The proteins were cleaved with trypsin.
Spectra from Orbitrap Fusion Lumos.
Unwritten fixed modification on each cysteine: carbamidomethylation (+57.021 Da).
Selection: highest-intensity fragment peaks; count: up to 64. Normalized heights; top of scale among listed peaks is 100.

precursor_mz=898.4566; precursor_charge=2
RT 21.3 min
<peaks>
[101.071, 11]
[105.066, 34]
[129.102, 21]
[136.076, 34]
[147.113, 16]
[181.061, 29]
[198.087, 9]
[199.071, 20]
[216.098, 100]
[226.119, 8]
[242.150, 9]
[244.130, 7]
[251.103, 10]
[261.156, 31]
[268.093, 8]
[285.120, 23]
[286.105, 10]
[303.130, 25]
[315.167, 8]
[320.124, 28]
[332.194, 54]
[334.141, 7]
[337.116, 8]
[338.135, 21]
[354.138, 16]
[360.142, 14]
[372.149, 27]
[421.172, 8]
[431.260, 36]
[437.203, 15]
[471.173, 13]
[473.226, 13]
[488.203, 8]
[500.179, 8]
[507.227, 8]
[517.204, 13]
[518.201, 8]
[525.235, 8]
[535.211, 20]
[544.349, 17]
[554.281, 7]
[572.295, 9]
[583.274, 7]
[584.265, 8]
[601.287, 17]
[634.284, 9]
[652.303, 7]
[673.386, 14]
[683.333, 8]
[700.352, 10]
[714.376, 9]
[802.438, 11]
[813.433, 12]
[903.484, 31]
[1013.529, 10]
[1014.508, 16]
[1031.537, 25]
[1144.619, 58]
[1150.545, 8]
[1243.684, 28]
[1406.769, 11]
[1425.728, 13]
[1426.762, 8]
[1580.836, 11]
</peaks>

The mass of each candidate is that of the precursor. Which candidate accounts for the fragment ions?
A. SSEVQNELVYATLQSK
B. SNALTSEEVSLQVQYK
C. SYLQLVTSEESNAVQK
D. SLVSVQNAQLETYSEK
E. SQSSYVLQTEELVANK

Chosen: E (SQSSYVLQTEELVANK). Per candidate, the matched b and y ions number 1 for A, 1 for B, 3 for C, 1 for D and 16 for E.

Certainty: secure
Labelled peaks:
- 101.071: Q immonium
- 129.102: y1-H2O
- 136.076: Y immonium
- 147.113: y1
- 198.087: b2-H2O
- 199.071: b2-NH3
- 216.098: b2
- 242.150: int LQ
- 244.130: y2-NH3
- 251.103: int SY
- 261.156: y2
- 285.120: b3-H2O
- 286.105: b3-NH3
- 303.130: b3
- 315.167: y3-NH3
- 320.124: int SSY-H2O
- 332.194: y3
- 338.135: int SSY
- 360.142: int TEE
- 372.149: b4-H2O
- 431.260: y4
- 437.203: int SSYV
- 473.226: int TEEL
- 488.203: int QTEE
- 535.211: b5-H2O
- 544.349: y5
- 634.284: b6-H2O
- 652.303: b6
- 673.386: y6
- 802.438: y7
- 903.484: y8
- 1013.529: y9-H2O
- 1014.508: y9-NH3
- 1031.537: y9
- 1144.619: y10
- 1243.684: y11
- 1406.769: y12
- 1580.836: y14